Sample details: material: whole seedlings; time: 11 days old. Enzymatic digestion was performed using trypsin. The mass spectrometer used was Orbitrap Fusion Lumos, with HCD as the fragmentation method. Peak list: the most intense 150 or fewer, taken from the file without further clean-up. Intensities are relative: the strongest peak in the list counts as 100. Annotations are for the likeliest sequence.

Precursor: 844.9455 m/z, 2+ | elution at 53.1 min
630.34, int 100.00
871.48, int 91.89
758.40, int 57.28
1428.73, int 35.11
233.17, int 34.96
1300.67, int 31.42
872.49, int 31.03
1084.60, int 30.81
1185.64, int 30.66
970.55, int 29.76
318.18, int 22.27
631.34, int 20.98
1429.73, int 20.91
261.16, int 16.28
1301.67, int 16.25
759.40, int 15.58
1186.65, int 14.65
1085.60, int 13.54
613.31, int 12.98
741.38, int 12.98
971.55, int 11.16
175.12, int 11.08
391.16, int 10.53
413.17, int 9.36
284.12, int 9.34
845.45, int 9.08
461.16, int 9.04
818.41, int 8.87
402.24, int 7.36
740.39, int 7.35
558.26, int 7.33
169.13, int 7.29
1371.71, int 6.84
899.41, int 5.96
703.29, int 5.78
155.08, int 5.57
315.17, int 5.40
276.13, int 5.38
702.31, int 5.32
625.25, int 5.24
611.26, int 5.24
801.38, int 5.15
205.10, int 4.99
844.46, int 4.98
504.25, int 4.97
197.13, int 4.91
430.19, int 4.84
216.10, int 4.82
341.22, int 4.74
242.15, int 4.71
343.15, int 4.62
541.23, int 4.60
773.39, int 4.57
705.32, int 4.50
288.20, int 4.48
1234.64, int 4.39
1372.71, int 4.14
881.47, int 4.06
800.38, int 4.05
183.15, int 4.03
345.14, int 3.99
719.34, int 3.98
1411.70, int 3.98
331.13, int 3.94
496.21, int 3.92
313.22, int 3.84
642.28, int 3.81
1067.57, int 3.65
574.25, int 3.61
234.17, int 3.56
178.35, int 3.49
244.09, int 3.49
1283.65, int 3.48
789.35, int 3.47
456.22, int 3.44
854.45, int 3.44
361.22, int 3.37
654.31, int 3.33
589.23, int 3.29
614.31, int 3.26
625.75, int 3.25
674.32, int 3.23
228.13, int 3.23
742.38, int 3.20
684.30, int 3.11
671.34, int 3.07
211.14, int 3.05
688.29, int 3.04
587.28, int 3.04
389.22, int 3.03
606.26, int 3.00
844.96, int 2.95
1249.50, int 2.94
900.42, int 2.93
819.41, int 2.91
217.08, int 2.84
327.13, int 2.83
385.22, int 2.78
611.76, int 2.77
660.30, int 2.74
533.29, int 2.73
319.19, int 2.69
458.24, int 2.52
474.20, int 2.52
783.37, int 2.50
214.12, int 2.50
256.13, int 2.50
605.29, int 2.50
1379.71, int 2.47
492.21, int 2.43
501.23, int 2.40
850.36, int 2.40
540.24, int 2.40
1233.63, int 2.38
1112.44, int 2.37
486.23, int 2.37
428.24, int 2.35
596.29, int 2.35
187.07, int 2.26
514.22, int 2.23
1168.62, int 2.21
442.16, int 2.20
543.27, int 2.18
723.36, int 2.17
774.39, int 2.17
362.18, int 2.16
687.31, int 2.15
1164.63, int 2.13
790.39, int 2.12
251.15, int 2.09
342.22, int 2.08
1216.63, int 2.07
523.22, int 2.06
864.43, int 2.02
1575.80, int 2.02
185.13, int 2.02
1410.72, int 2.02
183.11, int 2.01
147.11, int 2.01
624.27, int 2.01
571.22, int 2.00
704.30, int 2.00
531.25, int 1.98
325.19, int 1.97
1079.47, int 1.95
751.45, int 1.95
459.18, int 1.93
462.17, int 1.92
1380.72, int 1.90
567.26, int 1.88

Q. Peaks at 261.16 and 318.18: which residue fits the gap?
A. Peak-to-peak difference 57.02; matches glycine (G), residue mass 57.02.

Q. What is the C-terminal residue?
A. Arginine, symbol R.

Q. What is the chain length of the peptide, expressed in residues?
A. 15 residues.

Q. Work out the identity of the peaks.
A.
  175.12 y1
  187.07 int AD
  205.10 int FG
  214.12 int NV
  216.10 int TN
  217.08 int DT
  228.13 int NI
  233.17 a2
  234.17 a2 isotope
  242.15 int IQ
  244.09 int GAD
  261.16 b2
  276.13 int FGA
  288.20 y2
  315.17 int TNV
  318.18 b3
  319.19 b3 isotope
  331.13 int DTN
  341.22 int VIQ
  342.22 int VIQ isotope
  343.15 int PMN
  345.14 int GADT
  361.22 a4
  385.22 y3-NH3
  389.22 b4
  391.16 int FGAD
  402.24 y3
  430.19 int DTNV
  486.23 b5-H2O
  504.25 b5
  533.29 y4
  587.28 b6-H2O
  605.29 b6
  613.31 y5-NH3
  614.31 y5-NH3 isotope
  630.34 y5
  631.34 y5 isotope
  702.31 b7-NH3
  719.34 b7
  741.38 y6-NH3
  742.38 y6-NH3 isotope
  758.40 y6
  759.40 y6 isotope
  801.38 b8-NH3
  818.41 b8
  819.41 b8 isotope
  854.45 y7-NH3
  871.48 y7
  872.49 y7 isotope
  970.55 y8
  971.55 y8 isotope
  1067.57 y9-NH3
  1084.60 y9
  1085.60 y9 isotope
  1168.62 y10-NH3
  1185.64 y10
  1186.65 y10 isotope
  1283.65 y11-NH3
  1300.67 y11
  1301.67 y11 isotope
  1371.71 y12
  1372.71 y12 isotope
  1410.72 y13-H2O
  1411.70 y13-NH3
  1428.73 y13
  1429.73 y13 isotope
  1575.80 y14

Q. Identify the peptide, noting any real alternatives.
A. LFGADTNVIQPMNIR, very high

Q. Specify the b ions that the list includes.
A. b2, b3, b4, b5, b6, b7 and b8.